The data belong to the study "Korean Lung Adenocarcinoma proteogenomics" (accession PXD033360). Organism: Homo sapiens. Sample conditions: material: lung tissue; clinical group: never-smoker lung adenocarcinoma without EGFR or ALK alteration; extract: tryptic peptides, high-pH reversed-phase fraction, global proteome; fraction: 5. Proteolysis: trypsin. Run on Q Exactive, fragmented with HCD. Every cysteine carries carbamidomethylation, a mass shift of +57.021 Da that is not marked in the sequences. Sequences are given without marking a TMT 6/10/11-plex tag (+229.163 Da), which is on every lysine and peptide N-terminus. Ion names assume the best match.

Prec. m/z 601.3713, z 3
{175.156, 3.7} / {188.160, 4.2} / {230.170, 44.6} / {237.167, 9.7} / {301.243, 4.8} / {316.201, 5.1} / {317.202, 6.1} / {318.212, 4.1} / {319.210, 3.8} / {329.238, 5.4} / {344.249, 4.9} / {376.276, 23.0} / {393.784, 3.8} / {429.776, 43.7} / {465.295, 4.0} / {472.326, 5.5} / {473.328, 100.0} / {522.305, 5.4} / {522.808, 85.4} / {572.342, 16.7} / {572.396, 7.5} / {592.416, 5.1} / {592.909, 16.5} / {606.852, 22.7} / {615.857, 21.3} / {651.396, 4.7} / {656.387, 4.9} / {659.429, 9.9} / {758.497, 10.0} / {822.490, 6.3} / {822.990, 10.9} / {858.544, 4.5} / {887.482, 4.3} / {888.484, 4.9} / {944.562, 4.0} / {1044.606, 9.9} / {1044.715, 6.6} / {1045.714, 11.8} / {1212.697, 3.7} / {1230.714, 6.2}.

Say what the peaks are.
y1 +K	376.28
y2 +P	473.33
y2^2	237.17
y3 +V	572.40
y4 +S	659.43
y5 +V	758.50
y7 +AD	944.56
b1 +V	329.24
b4 +KGD	858.54
b4^2	429.78
b5^2 +A	465.30
b6 +D	1044.61
b6^2	522.81
b7^2 +V	572.34
b8 +S	1230.71
b8^2	615.86
b8-18	1212.70
b8-18^2	606.85
b9-18^2	656.39
a1	301.24
intact tag	230.17

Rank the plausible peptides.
{"VKGDADVSVPK": "99%"}

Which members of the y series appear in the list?
y1, y2, y3, y4, y5 and y7.

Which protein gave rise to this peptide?
Neuroblast differentiation-associated protein AHNAK (AHNAK, Q09666), residues 1869 to 1879.

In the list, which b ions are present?
b1, b4, b5, b6, b7 and b8.